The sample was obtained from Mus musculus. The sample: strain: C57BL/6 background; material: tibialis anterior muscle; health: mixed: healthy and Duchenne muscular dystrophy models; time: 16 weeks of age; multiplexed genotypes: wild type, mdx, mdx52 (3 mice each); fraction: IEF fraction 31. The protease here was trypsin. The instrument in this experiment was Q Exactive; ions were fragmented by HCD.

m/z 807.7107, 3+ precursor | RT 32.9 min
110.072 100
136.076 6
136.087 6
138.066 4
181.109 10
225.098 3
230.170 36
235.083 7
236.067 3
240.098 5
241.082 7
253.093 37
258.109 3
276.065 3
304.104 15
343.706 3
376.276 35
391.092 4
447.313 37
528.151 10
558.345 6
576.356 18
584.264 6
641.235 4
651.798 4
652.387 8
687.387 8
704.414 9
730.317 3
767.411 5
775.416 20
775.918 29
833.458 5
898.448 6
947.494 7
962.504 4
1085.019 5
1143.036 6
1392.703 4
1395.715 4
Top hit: HDC[+57.0215]DLLREQYEEEQEAK[+229.1629] 99%
Modified residues: carbamidomethylation on C3 and a TMT 6/10/11-plex tag on K17; Elemental formula: C98[13C]4H158N27[15N]O38S; Error: -0.6 ppm; Explained intensity: 73%; Observed mass: 2420.110 Da; Order not fixed by the main ion series: H1-D2, C3-D4, L6-Q9, Y10-E11
Fragment annotation:
imm H	110.072
imm Y	136.076
a2	225.098
tag ion	230.170
b2-H2O	235.083
int EQ-H2O	240.098
b2	253.093
int EQ	258.109
int DC[+57.0215]	276.065
y4-H2O++	343.706
y1	376.276
int DC[+57.0215]D	391.092
y2	447.313
b4	528.151
y3-H2O	558.345
y3	576.356
b9++	584.264
b5	641.235
y4-NH3	687.387
y4	704.414
b11++	730.317
y5	833.458
y13++	947.494
y6	962.504
y15++	1085.019